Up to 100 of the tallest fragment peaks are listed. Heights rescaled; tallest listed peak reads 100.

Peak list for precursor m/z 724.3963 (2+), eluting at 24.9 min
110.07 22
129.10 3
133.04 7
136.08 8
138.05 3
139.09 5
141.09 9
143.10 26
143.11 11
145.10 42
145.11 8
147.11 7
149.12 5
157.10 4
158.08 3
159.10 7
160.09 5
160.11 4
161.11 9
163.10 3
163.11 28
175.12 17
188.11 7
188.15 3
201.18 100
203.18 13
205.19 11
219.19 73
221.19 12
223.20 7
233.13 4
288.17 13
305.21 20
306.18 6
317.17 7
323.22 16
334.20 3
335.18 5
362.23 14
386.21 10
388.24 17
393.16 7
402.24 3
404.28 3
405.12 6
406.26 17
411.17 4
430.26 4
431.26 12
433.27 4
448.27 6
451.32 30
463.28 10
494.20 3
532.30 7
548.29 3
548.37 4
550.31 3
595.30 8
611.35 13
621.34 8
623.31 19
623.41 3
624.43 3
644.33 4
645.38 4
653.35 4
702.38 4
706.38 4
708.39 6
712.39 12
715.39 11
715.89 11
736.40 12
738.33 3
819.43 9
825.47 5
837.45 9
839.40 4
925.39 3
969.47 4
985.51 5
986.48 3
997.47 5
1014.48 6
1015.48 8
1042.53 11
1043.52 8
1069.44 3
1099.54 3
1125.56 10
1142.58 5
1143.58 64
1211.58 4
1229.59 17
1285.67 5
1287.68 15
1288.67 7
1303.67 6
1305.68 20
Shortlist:
* (itraq8)-TGC(cam)LTC(cam)K(itraq8), 0.99
PTMs: an iTRAQ 8-plex tag on the N-terminus, carbamidomethylation on C3, carbamidomethylation on C6 and an iTRAQ 8-plex tag on K7
Calculated mass: 1446.7784 Da
Mass error: -0.3 ppm
Matched intensity: 18%
Backbone bonds with an ion: 6 of 6
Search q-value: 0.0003
Observed mass: 1446.778 Da
Fragment ions:
133.04	immonium C(cam)
406.26	b_1
451.32	y_1
463.28	b_2
611.35	y_2
623.31	b_3
712.39	y_3
715.39	prec-H2O^2+
715.89	prec-NH3^2+
736.40	b_4
819.43	b_5-H2O
825.47	y_4
837.45	b_5
969.47	a_6
985.51	y_5
997.47	b_6
1042.53	y_6

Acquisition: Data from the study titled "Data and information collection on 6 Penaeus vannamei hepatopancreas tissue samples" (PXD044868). This sample is of Penaeus vannamei origin. The sample: material: hepatopancreas; treatment: white spot syndrome virus infection; time: 12 h post infection. Proteins were subjected to digestion with trypsin. The instrument was Q Exactive HF.